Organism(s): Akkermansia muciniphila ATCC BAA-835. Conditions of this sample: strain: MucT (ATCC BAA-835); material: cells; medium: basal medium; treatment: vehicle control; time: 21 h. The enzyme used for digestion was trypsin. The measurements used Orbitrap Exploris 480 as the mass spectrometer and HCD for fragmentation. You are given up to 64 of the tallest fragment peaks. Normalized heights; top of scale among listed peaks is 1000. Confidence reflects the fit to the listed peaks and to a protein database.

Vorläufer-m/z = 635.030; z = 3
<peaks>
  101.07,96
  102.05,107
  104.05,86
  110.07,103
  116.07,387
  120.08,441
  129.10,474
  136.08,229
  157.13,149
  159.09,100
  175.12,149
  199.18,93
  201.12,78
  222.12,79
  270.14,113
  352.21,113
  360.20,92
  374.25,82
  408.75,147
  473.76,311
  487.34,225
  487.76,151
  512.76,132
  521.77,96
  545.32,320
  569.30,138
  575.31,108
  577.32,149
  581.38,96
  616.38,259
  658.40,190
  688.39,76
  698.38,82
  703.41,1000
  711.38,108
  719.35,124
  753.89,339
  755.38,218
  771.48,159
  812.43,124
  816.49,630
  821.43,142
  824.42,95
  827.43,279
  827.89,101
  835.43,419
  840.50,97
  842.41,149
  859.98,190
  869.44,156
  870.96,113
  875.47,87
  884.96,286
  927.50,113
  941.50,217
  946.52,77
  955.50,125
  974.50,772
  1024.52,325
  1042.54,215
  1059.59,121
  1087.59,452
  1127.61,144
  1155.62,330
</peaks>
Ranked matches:
#1 ALDNRLSGFILSEIARK (0.99)
Elemental formula: C84H143N25O25 | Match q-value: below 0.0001 | Protein: Peptidase M42 family protein (Amuc_0537, B2UP05) | Location: 178-194 | Order taken from the database: A1-L2, D3-G8, A15-K17
Fragment annotation:
102.05  immonium E
120.08  immonium F
129.10  y1-H2O
157.13  a2
352.21  y6++
374.25  y3
408.75  y7++
487.34  y4
487.76  b9++
616.38  y5
703.41  y6
816.49  y7
827.43  b8
859.98  y15++
974.50  b9
1059.59  a10
1087.59  b10